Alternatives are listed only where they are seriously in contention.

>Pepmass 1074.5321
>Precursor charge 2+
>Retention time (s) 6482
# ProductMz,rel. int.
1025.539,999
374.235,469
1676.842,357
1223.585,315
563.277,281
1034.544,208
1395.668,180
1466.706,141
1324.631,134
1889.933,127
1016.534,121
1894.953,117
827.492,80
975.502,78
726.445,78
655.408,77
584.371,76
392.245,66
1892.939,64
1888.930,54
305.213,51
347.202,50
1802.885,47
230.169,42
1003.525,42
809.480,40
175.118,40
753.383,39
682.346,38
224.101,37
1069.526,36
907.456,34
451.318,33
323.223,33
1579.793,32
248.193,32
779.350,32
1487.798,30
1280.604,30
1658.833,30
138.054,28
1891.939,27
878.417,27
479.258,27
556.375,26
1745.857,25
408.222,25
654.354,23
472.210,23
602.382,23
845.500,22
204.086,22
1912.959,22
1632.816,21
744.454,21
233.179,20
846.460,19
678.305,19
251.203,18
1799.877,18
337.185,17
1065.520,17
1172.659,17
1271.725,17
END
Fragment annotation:
| m/z | ion |
|---|---|
| 175.118 | y(1) |
| 347.202 | y(3) |
| 563.277 | y(5) |
| 678.305 | y(6) |
| 779.350 | y(7) |
| 878.417 | y(8) |
| 1223.585 | y(11) |
| 1324.631 | y(12) |
| 1395.668 | y(13) |
| 1466.706 | y(14) |
| 1579.793 | y(15) |
| 1676.842 | y(16) |
| 472.210 | b(1) |
| 682.346 | b(3) |
| 753.383 | b(4) |
| 1658.833 | y(16)-H2O |
| 584.371 | b(3)-H3PO4 |
| 655.408 | b(4)-H3PO4 |
| 726.445 | b(5)-H3PO4 |
| 827.492 | b(6)-H3PO4 |
| 907.456 | b(6)-H2O |
| 1172.659 | b(9)-H3PO4 |
| 1271.725 | b(10)-H3PO4 |
| 1487.798 | b(12)-H3PO4 |
| 654.354 | a(3) |
| 1025.539 | prec-H3PO4 2+ |
| 1065.520 | prec-H2O 2+ |
| 305.213 | tag ion |
Best candidate: [TMTpro]-S[Phospho]PLAATPTFVTDSETAR, probability 99%
Calculated monoisotopic mass: 2147.0472 Da
Bond coverage: 12 of 16
Observed mass: 2147.050 Da
Residues whose order the peaks leave open: P7-F9, S13-E14, T15-A16

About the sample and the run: Recorded for this sample: fraction: 1. Proteins were subjected to digestion with trypsin. Acquired with HCD fragmentation.